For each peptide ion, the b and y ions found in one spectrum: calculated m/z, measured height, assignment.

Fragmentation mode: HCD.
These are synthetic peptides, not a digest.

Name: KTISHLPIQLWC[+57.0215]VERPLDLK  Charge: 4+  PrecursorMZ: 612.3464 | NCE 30
- 147.113:21% = y1
- 230.150:2% = b2
- 260.197:100% = y2
- 284.166:17% = b5^2
- 340.206:3% = b9^3
- 340.708:16% = b6^2
- 343.234:1% = b3
- 371.235:2% = y6^2
- 389.235:16% = b7^2
- 430.266:3% = b4
- 439.232:6% = y10^3
- 445.777:10% = b8^2
- 509.806:18% = b9^2
- 565.305:7% = y9^2
- 566.348:13% = b10^2
- 567.325:51% = b5
- 585.361:4% = y5
- 589.659:51% = y14^3
- 621.342:3% = b15^3
- 627.354:4% = y15^3
- 658.345:19% = y10^2
- 659.388:7% = b11^2
- 673.040:2% = y16^3
- 680.409:38% = b6
- 702.051:4% = y17^3
- 714.887:24% = y11^2
- 729.730:7% = b18^3
- 739.745:2% = y18^3
- 741.462:3% = y6
- 773.428:15% = y19^3
- 778.916:42% = y12^2
- 835.458:12% = y13^2
- 883.985:57% = y14^2
- 890.546:4% = b8
- 940.527:4% = y15^2
- 969.573:4% = y8
- 980.035:2% = b16^2
- 1018.604:3% = b9
- 1094.091:2% = b18^2
- 1129.603:6% = y9
- 1315.683:6% = y10

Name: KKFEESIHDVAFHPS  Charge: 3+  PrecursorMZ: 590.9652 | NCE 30
- 106.050:6% = y1
- 129.102:80% = b2^2
- 203.103:100% = y2
- 257.197:7% = b2
- 340.162:7% = y3
- 455.214:18% = y8^2
- 487.230:2% = y4
- 500.267:10% = b8^2
- 555.272:5% = y10^2
- 557.780:20% = b9^2
- 558.267:15% = y5
- 607.314:8% = b10^2
- 619.794:3% = y11^2
- 642.833:20% = b11^2
- 657.336:11% = y6
- 662.351:4% = b5
- 684.315:6% = y12^2
- 716.367:18% = b12^2
- 749.383:5% = b6
- 757.849:35% = y13^2
- 772.362:15% = y7
- 784.896:31% = b13^2
- 821.897:28% = y14^2
- 862.467:10% = b7
- 909.421:9% = y8
- 1431.727:5% = b12

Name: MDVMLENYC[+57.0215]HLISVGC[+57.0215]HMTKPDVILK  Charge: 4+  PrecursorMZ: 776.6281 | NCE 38
- 147.113:27% = y1
- 187.144:3% = y3^2
- 247.075:100% = b2
- 260.197:31% = y2
- 346.143:51% = b3
- 373.281:6% = y3
- 472.349:8% = y4
- 591.339:5% = y10^2
- 684.429:16% = y6
- 699.865:2% = y12^2
- 749.399:3% = y13^2
- 792.915:7% = y14^2
- 812.524:6% = y7
- 838.748:2% = y21^3
- 849.458:6% = y15^2
- 876.443:3% = y22^3
- 913.572:8% = y8
- 974.529:4% = y17^2
- 1044.612:6% = y9
- 1054.544:3% = y18^2
- 1398.723:4% = y12
- 1584.824:3% = y14

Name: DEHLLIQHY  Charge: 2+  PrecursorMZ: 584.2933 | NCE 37
- 182.081:4% = y1
- 245.077:2% = b2
- 248.114:8% = b4^2
- 319.140:83% = y2
- 361.198:1% = b6^2
- 382.136:100% = b3
- 447.199:8% = y3
- 462.259:10% = y7^2
- 493.756:1% = b8^2
- 495.220:60% = b4
- 560.283:9% = y4
- 608.304:58% = b5
- 673.367:18% = y5
- 721.388:22% = b6
- 786.451:14% = y6
- 849.446:9% = b7
- 923.510:3% = y7

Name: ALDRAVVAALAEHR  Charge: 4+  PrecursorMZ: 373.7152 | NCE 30
- 156.593:3% = y2^2
- 175.119:25% = y1
- 185.128:13% = b2
- 221.114:1% = y3^2
- 228.632:2% = b4^2
- 256.632:11% = y4^2
- 312.178:49% = y2
- 313.174:27% = y5^2
- 348.693:12% = y6^2
- 363.219:2% = b7^2
- 384.212:10% = y7^2
- 398.737:2% = b8^2
- 433.746:2% = y8^2
- 434.256:1% = b9^2
- 436.577:2% = y12^3
- 441.220:32% = y3
- 456.257:15% = b4
- 474.272:1% = y13^3
- 512.258:100% = y4
- 527.294:17% = b5
- 625.342:42% = y5
- 626.362:33% = b6
- 696.379:28% = y6
- 725.430:13% = b7
- 767.416:14% = y7
- 796.468:17% = b8
- 866.484:1% = y8
- 867.505:3% = b9

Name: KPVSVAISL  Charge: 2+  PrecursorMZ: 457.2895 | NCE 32
- 132.102:58% = y1
- 219.134:100% = y2
- 226.155:6% = b2
- 325.223:14% = b3
- 391.742:3% = b8^2
- 412.255:8% = b4
- 511.324:15% = b5
- 582.361:84% = b6
- 695.445:61% = b7
- 782.477:18% = b8

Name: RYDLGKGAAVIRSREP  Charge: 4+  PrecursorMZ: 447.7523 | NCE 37
- 116.071:5% = y1
- 320.172:5% = b2
- 322.677:1% = y5^2
- 379.219:1% = y6^2
- 395.235:2% = y11^3
- 395.714:2% = b7^2
- 401.214:1% = y3
- 414.242:2% = y12^3
- 428.754:2% = y7^2
- 431.233:1% = b8^2
- 435.199:63% = b3
- 451.937:4% = y13^3
- 464.272:8% = y8^2
- 466.751:1% = b9^2
- 488.246:5% = y4
- 499.791:10% = y9^2
- 516.285:1% = b10^2
- 528.301:100% = y10^2
- 548.283:9% = b4
- 572.827:1% = b11^2
- 592.349:11% = y11^2
- 605.304:19% = b5
- 620.860:25% = y12^2
- 644.347:1% = y5
- 677.402:1% = y13^2
- 733.399:2% = b6
- 757.432:1% = y6

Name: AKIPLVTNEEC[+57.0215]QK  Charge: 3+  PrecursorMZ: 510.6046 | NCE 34
- 147.113:21% = y1
- 200.139:48% = b2
- 275.171:16% = y2
- 313.223:41% = b3
- 410.276:36% = b4
- 435.202:62% = y3
- 523.360:100% = b5
- 564.245:53% = y4
- 609.295:12% = y10^2
- 622.429:39% = b6
- 693.287:57% = y5
- 807.330:72% = y6
- 908.378:74% = y7
- 1007.446:15% = y8

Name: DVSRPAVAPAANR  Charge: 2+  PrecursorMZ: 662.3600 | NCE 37
- 175.119:24% = y1
- 215.103:13% = b2
- 289.162:2% = y2
- 302.135:4% = b3
- 313.666:1% = b6^2
- 360.199:2% = y3
- 363.201:1% = b7^2
- 398.719:5% = b8^2
- 431.236:3% = y4
- 433.746:5% = y9^2
- 447.246:4% = b9^2
- 458.236:23% = b4
- 482.764:1% = b10^2
- 511.796:2% = y10^2
- 528.289:21% = y5
- 555.312:5% = y11^2
- 599.326:20% = y6
- 604.847:56% = y12^2
- 626.326:3% = b6
- 698.394:13% = y7
- 725.394:11% = b7
- 769.432:12% = y8
- 796.431:30% = b8
- 866.484:100% = y9
- 893.484:1% = b9
- 964.521:9% = b10
- 1035.558:8% = b11
- 1149.601:8% = b12

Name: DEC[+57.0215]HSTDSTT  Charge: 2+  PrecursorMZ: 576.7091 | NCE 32
- 120.066:100% = y1
- 221.113:26% = y2
- 542.166:21% = b4
- 629.198:20% = b5
- 845.273:56% = b7
- 932.305:24% = b8

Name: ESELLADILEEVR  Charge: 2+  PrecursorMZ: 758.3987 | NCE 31
- 175.119:10% = y1
- 217.082:7% = b2
- 274.187:8% = y2
- 346.124:25% = b3
- 403.230:9% = y3
- 459.209:15% = b4
- 532.273:15% = y4
- 572.293:6% = b5
- 645.357:26% = y5
- 758.441:61% = y6
- 873.468:49% = y7
- 944.505:100% = y8
- 1057.589:46% = y9
- 1170.673:12% = y10